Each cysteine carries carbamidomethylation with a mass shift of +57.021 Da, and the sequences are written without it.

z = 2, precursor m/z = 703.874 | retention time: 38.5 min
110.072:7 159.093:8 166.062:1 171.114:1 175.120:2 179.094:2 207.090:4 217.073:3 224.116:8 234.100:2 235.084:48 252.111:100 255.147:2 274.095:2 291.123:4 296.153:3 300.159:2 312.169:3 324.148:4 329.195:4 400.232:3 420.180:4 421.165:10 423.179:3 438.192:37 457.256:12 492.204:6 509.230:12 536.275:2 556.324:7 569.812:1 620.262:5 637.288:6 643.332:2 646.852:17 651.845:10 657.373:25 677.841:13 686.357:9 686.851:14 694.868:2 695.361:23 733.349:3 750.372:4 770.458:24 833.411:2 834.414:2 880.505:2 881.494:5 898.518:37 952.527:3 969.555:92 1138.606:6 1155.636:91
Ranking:
#1 NHWAQLTVGAGPR - 99%
Modifications: none | Formula: C62H95N21O17 | Monoisotopic mass: 1405.7215 Da | Protein: Sex hormone-binding globulin (SHBG, P04278) | Location: 111-123 | Protein's organism: Homo sapiens | Residues the ladder does not order: G11-P12
Fragment assignments: 175.120: y1, 329.195: y3, 400.232: y4, 457.256: y5, 556.324: y6, 657.373: y7, 770.458: y8, 898.518: y9, 969.555: y10, 1155.636: y11, 646.852: y12++, 252.111: b2, 438.192: b3, 509.230: b4, 637.288: b5, 750.372: b6, 255.147: y2-NH3, 312.169: y3-NH3, 880.505: y9-H2O, 881.494: y9-NH3, 952.527: y10-NH3, 1138.606: y11-NH3, 569.812: y11-NH3++, 234.100: b2-H2O, 235.084: b2-NH3, 420.180: b3-H2O, 421.165: b3-NH3, 492.204: b4-NH3, 620.262: b5-NH3, 733.349: b6-NH3, 833.411: b7-H2O, 224.116: a2, 694.868: precursor-H2O++, 695.361: precursor-NH3++, 296.153: HW-CO internal, 324.148: HW internal, 110.072: imm. H, 159.093: imm. W, 834.414: b7-H2O M+1

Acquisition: The sample was taken from Homo sapiens. Fragmentation used: HCD.